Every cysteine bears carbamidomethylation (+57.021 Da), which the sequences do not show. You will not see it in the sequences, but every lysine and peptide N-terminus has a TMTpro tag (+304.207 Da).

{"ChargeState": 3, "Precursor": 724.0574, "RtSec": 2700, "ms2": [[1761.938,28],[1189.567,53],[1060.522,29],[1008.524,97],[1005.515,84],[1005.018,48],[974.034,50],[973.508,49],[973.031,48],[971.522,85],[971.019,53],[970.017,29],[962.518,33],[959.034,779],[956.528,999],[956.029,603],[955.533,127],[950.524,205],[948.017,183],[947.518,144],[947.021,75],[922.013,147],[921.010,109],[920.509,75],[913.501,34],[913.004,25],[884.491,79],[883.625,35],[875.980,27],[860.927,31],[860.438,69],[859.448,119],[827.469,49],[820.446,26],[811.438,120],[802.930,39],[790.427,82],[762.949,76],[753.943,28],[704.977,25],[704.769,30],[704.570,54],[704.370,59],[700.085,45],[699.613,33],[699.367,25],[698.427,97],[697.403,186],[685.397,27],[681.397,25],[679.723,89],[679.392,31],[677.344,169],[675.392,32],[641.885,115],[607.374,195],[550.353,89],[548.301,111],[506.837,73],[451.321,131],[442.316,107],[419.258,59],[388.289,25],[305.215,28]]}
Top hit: NEEIS(+79.97)NSEKK
Match confidence: 0.99
Modifications: phosphorylation on S5
Cleavages seen: 9 of 9
Precursor neutral mass: 2169.150 Da
Order not fixed by the main ion series: none
Fragment annotation: 451.321 -> y1; 883.625 -> y2; 442.316 -> y2(2+); 506.837 -> y3(2+); 550.353 -> y4(2+); 607.374 -> y5(2+); 419.258 -> b1; 548.301 -> b2; 677.344 -> b3; 790.427 -> b4; 641.885 -> y6-H3PO4(2+); 698.427 -> y7-H3PO4(2+); 762.949 -> y8-H3PO4(2+); 802.930 -> y8-H2O(2+); 827.469 -> y9-H3PO4(2+); 859.448 -> b5-H3PO4; 1060.522 -> b7-H3PO4; 1189.567 -> b8-H3PO4; 811.438 -> b9-H3PO4(2+); 305.215 -> tag ion

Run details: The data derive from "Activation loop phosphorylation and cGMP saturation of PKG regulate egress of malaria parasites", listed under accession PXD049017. Sample: Plasmodium falciparum 3D7. The study examines how stimulation loop phosphorylation (T695) and cGMP binding regulate the Plasmodium falciparum cGMP-dependent protein kinase PKG during egress. Schizonts from a PKG-GFP control line and rapamycin-treated T695A and T695E mutant lines were synchronised with compound 2, released for 15 minutes, and profiled by TMTpro 18-plex phosphoproteomics. All conditions are mixed in each run. Sample conditions: strain: 3D7; material: schizonts; treatment: compound 2 for 2 h then washout for 15 min; extract: phosphopeptides (SMOAC TiO2 and Fe-NTA), high pH reversed-phase fraction; tmt mix: PKG-GFP control, pkg T695A and pkg T695E lines (rapamycin treated), 3 biological x 2 technical replicates; fraction: 4. The proteins had been digested by trypsin. Instrument used: Orbitrap Eclipse. Fragmentation used: CID.